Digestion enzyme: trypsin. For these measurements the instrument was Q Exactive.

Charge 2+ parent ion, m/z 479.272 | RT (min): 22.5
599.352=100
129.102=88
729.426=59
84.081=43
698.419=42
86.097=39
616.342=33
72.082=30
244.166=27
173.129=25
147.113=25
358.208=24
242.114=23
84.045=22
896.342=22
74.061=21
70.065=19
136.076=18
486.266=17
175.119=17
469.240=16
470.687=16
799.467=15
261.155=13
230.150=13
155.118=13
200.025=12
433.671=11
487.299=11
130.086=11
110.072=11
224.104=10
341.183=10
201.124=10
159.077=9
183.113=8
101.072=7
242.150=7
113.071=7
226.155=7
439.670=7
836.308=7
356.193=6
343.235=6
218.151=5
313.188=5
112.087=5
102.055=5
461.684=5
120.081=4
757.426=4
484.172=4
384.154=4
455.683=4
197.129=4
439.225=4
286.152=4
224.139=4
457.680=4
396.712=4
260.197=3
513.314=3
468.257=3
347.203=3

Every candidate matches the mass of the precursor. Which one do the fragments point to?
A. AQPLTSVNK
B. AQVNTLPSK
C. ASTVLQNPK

ASTVLQNPK, listed as C.

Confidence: 99%
What each peak is:
147.113,y1+
244.166,y2+
358.208,y3+
486.266,y4+
599.352,y5+
698.419,y6+
799.467,y7+
159.077,b2+
129.102,y1-H2O+
130.086,y1-NH3+
226.155,y2-H2O+
468.257,y4-H2O+
469.240,y4-NH3+
242.114,b3-H2O+
341.183,b4-H2O+
173.129,internal TV-CO
183.113,internal TV-H2O
201.124,internal TV
242.150,internal LQ
356.193,internal LQN
70.065,imm. P
72.082,imm. V
74.061,imm. T
84.045,imm. Q-NH3
84.081,imm. K-NH3
86.097,imm. L/I
101.072,imm. Q
Apparently also in the isolation window: TKIEALQR, 2+, precursor 479.79. Ions: y1+ 175.119, b2+ 230.150, b3+ 343.235, y4+ 487.299, y5+ 616.342, y6+ 729.426